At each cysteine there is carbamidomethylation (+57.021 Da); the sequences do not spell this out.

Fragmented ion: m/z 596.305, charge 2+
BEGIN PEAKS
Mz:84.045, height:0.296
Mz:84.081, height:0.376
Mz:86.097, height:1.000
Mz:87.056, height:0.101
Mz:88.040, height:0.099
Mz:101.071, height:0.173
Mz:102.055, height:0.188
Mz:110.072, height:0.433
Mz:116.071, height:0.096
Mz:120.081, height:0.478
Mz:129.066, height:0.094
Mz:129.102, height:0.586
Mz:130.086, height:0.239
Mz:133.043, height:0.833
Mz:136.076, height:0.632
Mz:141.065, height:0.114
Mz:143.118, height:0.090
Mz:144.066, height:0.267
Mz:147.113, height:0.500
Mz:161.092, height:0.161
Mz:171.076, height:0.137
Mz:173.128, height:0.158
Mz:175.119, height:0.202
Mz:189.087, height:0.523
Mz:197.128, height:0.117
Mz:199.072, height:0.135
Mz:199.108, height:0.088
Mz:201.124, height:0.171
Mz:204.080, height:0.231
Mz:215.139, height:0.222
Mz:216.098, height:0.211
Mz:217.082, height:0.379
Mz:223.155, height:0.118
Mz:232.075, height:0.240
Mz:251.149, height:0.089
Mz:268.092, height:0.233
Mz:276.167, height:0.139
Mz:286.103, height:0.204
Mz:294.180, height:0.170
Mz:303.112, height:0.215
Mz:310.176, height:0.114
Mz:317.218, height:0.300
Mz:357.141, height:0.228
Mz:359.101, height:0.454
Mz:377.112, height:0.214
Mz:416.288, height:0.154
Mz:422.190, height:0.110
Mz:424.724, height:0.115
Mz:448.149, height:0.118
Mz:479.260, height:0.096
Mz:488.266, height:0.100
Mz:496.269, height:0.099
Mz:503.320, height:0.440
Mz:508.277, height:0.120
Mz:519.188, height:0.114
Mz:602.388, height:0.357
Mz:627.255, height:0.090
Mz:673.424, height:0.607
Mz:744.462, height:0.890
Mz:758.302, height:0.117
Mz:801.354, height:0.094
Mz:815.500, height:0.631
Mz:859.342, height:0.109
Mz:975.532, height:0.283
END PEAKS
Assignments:
imm K-NH3 84.081
imm L/I 86.097
a1 88.040
y1-H2O 129.102
y1-NH3 130.086
imm C(cam) 133.043
y1 147.113
a2 189.087
b2-H2O 199.072
int. CA-CO 204.080
b2 217.082
int. CA 232.075
int. CAA 303.112
y3 317.218
b3-H2O 359.101
b3 377.112
y4 416.288
b4 448.149
y10-H2O^2 479.260
y10^2 488.266
y5 503.320
b5 519.188
y6 602.388
y7 673.424
y8 744.462
y9 815.500
y10 975.532
Peptide call: DTCAAAVSVGLK
Conf.: high
Molecular formula: C49H86N14O18S; Monoisotopic mass: 1190.5965 Da; Share of listed intensity explained: 61%; Protein match: Enoyl-CoA hydratase (NEMVEDRAFT_v1g195800, A7T5A3)

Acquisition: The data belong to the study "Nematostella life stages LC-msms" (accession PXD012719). The sample originates from Nematostella vectensis. enzyme=trypsin. MS instrument: Q Exactive | fragmentation: HCD.